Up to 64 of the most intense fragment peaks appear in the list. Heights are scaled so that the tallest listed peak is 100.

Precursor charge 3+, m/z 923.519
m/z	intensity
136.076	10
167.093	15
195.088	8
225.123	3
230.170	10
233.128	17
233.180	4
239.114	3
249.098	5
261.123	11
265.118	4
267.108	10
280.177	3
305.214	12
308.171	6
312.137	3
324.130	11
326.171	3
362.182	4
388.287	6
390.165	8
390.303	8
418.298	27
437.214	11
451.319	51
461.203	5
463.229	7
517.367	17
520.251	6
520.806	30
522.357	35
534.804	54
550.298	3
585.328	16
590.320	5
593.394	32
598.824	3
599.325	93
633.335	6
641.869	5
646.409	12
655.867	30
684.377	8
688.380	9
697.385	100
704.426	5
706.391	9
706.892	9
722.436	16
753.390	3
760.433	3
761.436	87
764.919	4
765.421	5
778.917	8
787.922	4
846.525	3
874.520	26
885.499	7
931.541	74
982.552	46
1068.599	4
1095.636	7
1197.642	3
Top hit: [TMTpro]-LVEDIGHELTYVLPYEAAK[TMTpro]
Confidence: 99%
Matched intensity: 86% | Bond coverage: 18 of 18 | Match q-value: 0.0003 | Protein match: P-type phospholipid transporter (Abca1, A0A8I5ZLK5)
Matched peaks:
| m/z | ion |
|---|---|
| 697.385 | b10-H2O++ |
| 599.325 | b8++ |
| 761.436 | b4 |
| 931.541 | b6 |
| 534.804 | b7++ |
| 451.319 | y1 |
| 982.552 | y6 |
| 522.357 | y2 |
| 593.394 | y3 |
| 655.867 | b9++ |
| 418.298 | b1 |
| 874.520 | b5 |
| 517.367 | b2 |
| 233.128 | internal PY-CO |
| 722.436 | y4 |
| 167.093 | internal GH-CO |
| 646.409 | b3 |
| 305.214 | intact tag |
| 437.214 | internal IGHE |
| 261.123 | internal PY |
| 324.130 | internal GHE |
| 136.076 | imm. Y |
| 267.108 | internal HE |
| 706.892 | b10++ isotope |
| 706.391 | b10++ |
| 778.917 | b11-H2O++ |
| 390.165 | internal PYE |
| 195.088 | internal GH |
| 390.303 | a1 |
| 1095.636 | y7 |
| 885.499 | y5 |
| 308.171 | internal IGH |
| 249.098 | internal HE-H2O |
| 461.203 | internal PYEA |
| 590.320 | b8-H2O++ |
| 704.426 | y4-H2O |
| 1068.599 | b7 |
| 787.922 | b11++ |
| 265.118 | internal TY |
| 239.114 | internal HE-CO |
| 846.525 | a5 |
| 1197.642 | b8 |

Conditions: This one is from Rattus norvegicus. The peptides come from proteins digested with trypsin. Mass spectrometer Orbitrap Fusion, fragmentation HCD.